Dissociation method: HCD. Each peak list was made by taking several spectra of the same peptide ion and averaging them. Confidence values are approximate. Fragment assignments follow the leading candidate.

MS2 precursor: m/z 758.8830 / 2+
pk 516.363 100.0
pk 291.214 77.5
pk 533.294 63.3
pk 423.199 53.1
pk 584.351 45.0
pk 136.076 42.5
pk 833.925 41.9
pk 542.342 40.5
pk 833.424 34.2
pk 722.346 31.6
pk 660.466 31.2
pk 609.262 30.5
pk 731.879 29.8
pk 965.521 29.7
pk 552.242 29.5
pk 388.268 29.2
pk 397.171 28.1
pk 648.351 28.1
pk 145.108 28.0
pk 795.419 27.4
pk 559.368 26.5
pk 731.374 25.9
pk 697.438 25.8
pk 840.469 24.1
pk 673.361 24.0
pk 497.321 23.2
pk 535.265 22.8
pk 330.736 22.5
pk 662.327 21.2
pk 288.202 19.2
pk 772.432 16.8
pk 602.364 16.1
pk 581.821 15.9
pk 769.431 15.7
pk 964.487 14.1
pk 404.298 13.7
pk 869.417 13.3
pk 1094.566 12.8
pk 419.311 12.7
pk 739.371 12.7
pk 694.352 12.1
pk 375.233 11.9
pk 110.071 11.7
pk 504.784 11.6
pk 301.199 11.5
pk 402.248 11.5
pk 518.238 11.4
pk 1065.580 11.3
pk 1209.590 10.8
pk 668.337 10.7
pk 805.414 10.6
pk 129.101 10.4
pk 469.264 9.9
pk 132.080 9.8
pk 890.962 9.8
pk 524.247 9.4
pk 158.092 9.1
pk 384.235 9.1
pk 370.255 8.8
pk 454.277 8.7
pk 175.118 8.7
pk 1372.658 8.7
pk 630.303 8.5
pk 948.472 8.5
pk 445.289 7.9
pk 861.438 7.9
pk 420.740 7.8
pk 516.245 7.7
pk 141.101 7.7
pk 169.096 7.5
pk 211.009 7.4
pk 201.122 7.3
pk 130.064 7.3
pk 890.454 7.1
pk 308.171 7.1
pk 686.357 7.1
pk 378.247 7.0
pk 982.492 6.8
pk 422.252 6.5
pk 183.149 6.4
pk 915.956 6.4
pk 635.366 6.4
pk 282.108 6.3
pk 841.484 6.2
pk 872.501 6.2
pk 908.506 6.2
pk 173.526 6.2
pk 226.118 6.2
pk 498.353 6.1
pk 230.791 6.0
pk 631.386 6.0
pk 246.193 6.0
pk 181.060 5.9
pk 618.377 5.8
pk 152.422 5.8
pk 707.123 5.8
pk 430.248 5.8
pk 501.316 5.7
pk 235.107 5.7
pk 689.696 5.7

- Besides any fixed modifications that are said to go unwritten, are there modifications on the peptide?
  Yes, specifically an iTRAQ 4-plex tag on the N-terminus and carbamidomethylation on C8.

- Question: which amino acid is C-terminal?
  R, arginine.

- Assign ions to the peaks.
  y1 175.118 | y2 288.202 | y3 375.233 | y4 535.265 | y5 648.351 | y6 795.419 | y7 908.506 | y8 965.521 | y9 1094.566 | y10 1209.590 | b1 308.171 | b2 423.199 | b3 552.242 | b4 609.262 | b5 722.346 | b6 869.417 | b7 982.492 | y1-NH3 158.092 | y4-NH3 518.238 | b7-H2O 964.487 | a3 524.247 | a5 694.352 | Y immonium 136.076 | cleaved tag 145.108

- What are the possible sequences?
  1) [iTRAQ4plex]-YDEGLFLC[Carbamidomethyl]SLR (0.99)